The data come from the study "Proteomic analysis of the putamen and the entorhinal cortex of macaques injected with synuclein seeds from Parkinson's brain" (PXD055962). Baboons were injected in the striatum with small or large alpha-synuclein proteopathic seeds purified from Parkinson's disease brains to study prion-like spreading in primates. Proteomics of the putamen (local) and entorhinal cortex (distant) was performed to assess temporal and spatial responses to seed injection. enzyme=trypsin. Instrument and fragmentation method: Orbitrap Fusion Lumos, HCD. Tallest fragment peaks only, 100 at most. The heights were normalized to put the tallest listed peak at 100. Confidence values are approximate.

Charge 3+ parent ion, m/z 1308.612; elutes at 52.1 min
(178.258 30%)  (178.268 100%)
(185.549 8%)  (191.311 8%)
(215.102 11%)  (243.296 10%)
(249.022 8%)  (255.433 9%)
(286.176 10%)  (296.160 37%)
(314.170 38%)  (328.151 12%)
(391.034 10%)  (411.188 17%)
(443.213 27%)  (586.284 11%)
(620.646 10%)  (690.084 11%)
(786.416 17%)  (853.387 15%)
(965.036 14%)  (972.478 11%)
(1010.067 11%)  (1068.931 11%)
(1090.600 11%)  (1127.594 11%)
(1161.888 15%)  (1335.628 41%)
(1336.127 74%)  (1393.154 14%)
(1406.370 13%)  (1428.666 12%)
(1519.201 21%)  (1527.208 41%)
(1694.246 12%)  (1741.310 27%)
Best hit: [+42.0106]-ATVEPETTPTANPPTTEEEKTESNQEVANPEHYIK
Confidence in the match: 0.60
Fragment annotation:
215.10 → b2
286.18 → a3
296.16 → b3-H2O
314.17 → b3
328.15 → internal-PET
443.21 → b4
786.42 → y6
853.39 → b8-H2O
1335.63 → y23++
1336.13 → y23++ isotope
1527.21 → y27++
1741.31 → y31++